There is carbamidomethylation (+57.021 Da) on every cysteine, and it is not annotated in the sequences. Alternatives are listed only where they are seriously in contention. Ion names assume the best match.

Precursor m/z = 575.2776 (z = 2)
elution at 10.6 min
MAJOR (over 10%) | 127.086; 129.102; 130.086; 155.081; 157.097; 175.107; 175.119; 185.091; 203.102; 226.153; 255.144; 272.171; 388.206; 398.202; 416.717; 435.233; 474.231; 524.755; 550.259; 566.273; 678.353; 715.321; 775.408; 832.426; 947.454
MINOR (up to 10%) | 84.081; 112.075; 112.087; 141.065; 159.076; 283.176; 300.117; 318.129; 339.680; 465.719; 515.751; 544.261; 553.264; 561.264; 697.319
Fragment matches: 84.08 immonium K-NH3; 112.09 immonium R-NH3; 127.09 internal GP-CO; 155.08 internal GP; 175.11 a2; 175.12 y1; 185.09 b2-H2O; 203.10 b2; 226.15 internal PK; 255.14 y2-NH3; 272.17 y2; 283.18 internal GPK; 300.12 b3-H2O; 318.13 b3; 339.68 y5^2; 388.21 y6^2; 398.20 internal DGPK; 416.72 y7^2; 435.23 y3; 465.72 y8-NH3^2; 474.23 y8^2; 515.75 y9-H2O^2; 524.76 y9^2; 550.26 y4; 566.27 precursor-H2O^2; 678.35 y5; 715.32 b7; 775.41 y6; 832.43 y7; 947.45 y8
First choice: TTDGPKDYPR
How sure: 99%
Molecular formula: C49H76N14O18
Calculated mass: 1148.5462 Da
Mass error: -4.8 ppm
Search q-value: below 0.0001
Species: Nitrospira moscoviensis
Precursor neutral mass: 1148.541 Da
Residues the ladder does not order: none

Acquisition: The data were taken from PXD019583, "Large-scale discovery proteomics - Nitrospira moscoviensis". The sample was sourced from Nitrospira moscoviensis. Experimental condition: run type: fraction series; strain: M-1; genome: NZ_CP011801.1; material: cells; medium: NOB mineral salts medium with nitrite; setting: membrane bioreactor, steady state; extract: soluble protein fraction, high pH reversed-phase fractionated; fraction: high pH fraction 8. Digested with trypsin. Spectra from Q Exactive.